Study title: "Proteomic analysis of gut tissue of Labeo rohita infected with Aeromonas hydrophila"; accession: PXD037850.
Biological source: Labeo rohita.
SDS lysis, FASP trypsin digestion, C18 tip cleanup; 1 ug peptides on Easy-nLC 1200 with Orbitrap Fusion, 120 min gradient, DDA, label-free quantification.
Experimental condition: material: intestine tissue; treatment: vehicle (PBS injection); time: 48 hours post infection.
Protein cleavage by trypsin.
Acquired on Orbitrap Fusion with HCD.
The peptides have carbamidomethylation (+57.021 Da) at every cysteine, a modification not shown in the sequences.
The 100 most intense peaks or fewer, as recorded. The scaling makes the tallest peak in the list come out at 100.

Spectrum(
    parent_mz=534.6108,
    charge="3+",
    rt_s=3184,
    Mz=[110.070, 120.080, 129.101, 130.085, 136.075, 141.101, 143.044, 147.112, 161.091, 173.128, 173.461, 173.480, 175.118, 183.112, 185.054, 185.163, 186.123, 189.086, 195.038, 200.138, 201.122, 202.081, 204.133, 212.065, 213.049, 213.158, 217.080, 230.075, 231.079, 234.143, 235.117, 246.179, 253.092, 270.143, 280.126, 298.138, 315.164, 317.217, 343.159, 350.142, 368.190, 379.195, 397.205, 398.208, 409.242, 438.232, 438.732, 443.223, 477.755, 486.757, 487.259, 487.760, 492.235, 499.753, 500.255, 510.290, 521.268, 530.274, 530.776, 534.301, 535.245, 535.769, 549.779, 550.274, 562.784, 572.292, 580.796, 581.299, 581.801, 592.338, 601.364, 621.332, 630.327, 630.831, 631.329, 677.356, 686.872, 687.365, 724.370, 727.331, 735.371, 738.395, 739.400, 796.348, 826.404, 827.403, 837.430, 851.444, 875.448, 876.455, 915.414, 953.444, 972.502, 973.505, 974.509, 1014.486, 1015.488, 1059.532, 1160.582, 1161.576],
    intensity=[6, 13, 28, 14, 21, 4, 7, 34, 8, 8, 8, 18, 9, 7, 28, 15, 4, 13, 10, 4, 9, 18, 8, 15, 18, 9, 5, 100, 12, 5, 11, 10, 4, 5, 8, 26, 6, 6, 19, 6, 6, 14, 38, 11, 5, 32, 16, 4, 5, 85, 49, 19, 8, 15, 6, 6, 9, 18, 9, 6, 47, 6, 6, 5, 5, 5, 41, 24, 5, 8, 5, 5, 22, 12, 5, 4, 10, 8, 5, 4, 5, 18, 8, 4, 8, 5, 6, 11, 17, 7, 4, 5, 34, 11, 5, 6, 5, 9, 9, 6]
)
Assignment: DNLVTSPHDITYVK
Confidence: confident
Modifications: none | Elemental formula: C71H112N18O24 | Calculated monoisotopic mass: 1600.8097 Da | Error: +0.6 ppm | Backbone bonds with an ion: 11 of 13 | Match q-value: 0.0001 | Protein: N-acetyl-D-glucosamine kinase (H4Q32_001197, A0ABQ8MJ84) | Protein positions: 172-185 | Residues the ladder does not order: D1-N2, D9-I10
Explained peaks: 110.07: imm. H, 129.10: y(1)-H2O, 130.09: y(1)-NH3, 136.08: imm. Y, 147.11: y(1), 161.09: int(TS-CO), 173.13: int(VT-CO), 183.11: int(VT-H2O), 185.16: int(LV-CO), 189.09: int(TS), 201.12: int(VT), 202.08: a(2), 212.07: b(2)-H2O, 213.05: b(2)-NH3, 213.16: int(LV), 230.08: b(2), 231.08: b(2) 13C, 235.12: int(PH), 246.18: y(2), 253.09: int(HD), 315.16: a(3), 343.16: b(3), 350.14: int(PHD), 409.24: y(3), 438.23: y(7)^2+, 438.73: y(7)^2+ 13C, 477.76: y(8)-H2O^2+, 486.76: y(8)^2+, 487.26: y(8)^2+ 13C, 487.76: y(8)^2+ 13C2, 510.29: y(4), 521.27: y(9)-H2O^2+, 530.27: y(9)^2+, 530.78: y(9)^2+ 13C, 580.80: y(10)^2+, 581.30: y(10)^2+ 13C, 581.80: y(10)^2+ 13C2, 630.33: y(11)^2+, 630.83: y(11)^2+ 13C, 631.33: y(11)^2+ 13C2, 686.87: y(12)^2+, 727.33: int(PHDITY), 738.40: y(6), 739.40: y(6) 13C, 875.45: y(7), 876.46: y(7) 13C, 972.50: y(8), 973.51: y(8) 13C, 974.51: y(8) 13C2, 1059.53: y(9), 1160.58: y(10), 1161.58: y(10) 13C